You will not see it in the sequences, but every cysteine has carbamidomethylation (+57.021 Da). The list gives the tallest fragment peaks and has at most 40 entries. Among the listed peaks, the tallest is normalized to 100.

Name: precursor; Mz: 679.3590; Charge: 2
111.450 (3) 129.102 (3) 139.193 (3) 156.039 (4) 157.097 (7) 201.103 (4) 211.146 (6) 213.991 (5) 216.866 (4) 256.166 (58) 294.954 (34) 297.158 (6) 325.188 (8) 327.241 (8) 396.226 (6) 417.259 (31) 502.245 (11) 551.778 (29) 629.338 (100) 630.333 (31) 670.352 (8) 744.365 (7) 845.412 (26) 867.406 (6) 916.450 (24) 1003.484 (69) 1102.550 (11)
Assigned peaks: 417.259 -> y3 | 629.338 -> y5 | 744.365 -> y6 | 845.412 -> y7 | 916.450 -> y8 | 1003.484 -> y9 | 502.245 -> y9(2+) | 1102.550 -> y10 | 551.778 -> y10(2+) | 157.097 -> b2 | 256.166 -> b3 | 129.102 -> a2 | 670.352 -> precursor-H2O(2+)
Best candidate: VGVVSATDPDNRK (99%)
Calculated mass: 1356.6997 Da
Cleavages seen: 8 of 12
From protein: Cadherin-19 (CDH19, Q9H159)
Location: 389-401
Organism: Homo sapiens
Stretches of unproven order: V1-G2, P9-D10, N11-K13

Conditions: This sample is of Homo sapiens origin. Dissociation method: HCD.